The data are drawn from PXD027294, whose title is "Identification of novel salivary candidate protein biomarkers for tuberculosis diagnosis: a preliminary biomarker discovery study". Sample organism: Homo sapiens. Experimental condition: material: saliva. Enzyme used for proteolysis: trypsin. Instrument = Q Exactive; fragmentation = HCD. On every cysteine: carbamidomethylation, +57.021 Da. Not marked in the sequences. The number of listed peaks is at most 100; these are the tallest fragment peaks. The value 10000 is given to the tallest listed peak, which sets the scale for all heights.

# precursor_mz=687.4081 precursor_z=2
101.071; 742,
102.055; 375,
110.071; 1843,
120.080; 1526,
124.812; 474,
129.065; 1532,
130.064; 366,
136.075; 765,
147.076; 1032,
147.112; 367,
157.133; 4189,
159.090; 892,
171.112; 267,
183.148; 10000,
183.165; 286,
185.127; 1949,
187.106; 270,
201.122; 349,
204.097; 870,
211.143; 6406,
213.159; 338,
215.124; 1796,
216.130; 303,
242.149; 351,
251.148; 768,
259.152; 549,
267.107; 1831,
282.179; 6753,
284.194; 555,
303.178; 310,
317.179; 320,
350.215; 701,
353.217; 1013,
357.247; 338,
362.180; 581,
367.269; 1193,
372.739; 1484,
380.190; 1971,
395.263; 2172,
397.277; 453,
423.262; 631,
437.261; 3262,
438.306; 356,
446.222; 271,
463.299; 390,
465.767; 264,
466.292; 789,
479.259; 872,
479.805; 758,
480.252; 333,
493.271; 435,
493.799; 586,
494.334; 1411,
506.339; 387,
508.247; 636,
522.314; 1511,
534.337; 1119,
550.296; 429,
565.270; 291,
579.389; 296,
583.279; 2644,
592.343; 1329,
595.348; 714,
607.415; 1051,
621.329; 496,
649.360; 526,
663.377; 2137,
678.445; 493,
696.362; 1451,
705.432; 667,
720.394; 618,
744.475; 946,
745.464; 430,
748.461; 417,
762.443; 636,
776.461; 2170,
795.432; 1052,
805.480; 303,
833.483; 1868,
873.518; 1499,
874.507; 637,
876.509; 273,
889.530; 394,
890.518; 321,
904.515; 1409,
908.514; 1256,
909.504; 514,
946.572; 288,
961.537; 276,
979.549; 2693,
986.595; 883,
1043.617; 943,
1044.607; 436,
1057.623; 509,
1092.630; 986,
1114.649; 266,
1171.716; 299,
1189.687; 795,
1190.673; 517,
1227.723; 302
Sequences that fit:
1. ALPLALVLHELGAG | 0.99
PTMs: none
Elemental formula: C64H108N16O17
Theoretical neutral mass: 1372.8078 Da
Intensity explained: 41%
Backbone bonds with an ion: 11 of 13
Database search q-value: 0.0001
Source protein: Thymidine phosphorylase (TYMP, P19971)
Position in protein: 394-407
Protein's organism: Homo sapiens
Termini: one end was not made by the enzyme
Order taken from the database: A1-L2, A13-G14
Annotation:
y2 147.076
y3 204.097
y4 317.179
y5 446.222
y6 583.279
y7 696.362
y8 795.432
y9 908.514
y10 979.549
y11 1092.630
y12 1189.687
y12^2+ 595.348
b2 185.127
b3 282.179
b4 395.263
b6 579.389
b7 678.445
b10 1057.623
y2-H2O 129.065
y6-H2O 565.270
y10-H2O 961.537
a2 157.133
a4 367.269
int. LGA 242.149
int. ALV 284.194
int. VLH 350.215
int. LHE-H2O 362.180
int. LHE 380.190
int. LALV 397.277
int. LVLH 463.299
int. VLHE 479.259
int. LHEL 493.271
int. PLALV 494.334
int. PLALVL 607.415
Imm-E 102.055
Imm-H 110.071